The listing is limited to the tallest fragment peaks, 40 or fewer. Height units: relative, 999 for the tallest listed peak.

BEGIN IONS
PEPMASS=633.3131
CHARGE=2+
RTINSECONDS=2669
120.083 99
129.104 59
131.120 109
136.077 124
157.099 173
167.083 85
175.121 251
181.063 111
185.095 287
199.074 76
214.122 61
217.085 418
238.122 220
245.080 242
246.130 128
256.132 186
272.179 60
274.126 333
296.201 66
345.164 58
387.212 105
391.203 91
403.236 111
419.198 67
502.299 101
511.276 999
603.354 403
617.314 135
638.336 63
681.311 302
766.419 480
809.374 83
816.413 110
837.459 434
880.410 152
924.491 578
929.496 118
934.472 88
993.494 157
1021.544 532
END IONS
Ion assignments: 136.077 immonium Y, 157.099 internal-PS-CO, 167.083 internal-PS-H2O, 175.121 y1+, 185.095 internal-PS, 217.085 a2+, 238.122 internal-PSA-H2O, 245.080 b2+, 256.132 internal-PSA, 403.236 y3+, 419.198 internal-PSAY, 511.276 y9++, 603.354 y5+, 766.419 y6+, 837.459 y7+, 924.491 y8+, 1021.544 y9+
Likeliest peptide: DEPSAYTVLDR (prob. 99%)
Formula: C54H84N14O21
Calculated mass: 1264.5935 Da
Intensity explained: 68%
Bond coverage: 7 of 10
Measured neutral mass: 1264.612 Da
Likely also present: IC[Carbamidomethyl]LAQPDM[Oxidation]FR [z=2] - 274.126 b2+, 387.212 b3+, 681.311 y5+, 809.374 y6+, 880.410 y7+, 993.494 y8+

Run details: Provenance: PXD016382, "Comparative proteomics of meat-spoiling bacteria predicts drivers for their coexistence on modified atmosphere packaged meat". Sample details: material: bacterial cells; medium: meat simulation medium; time: exponential growth phase. Proteins were cut into peptides with trypsin. The peptide ions were fragmented by HCD; the mass spectrometer was Q Exactive HF-X.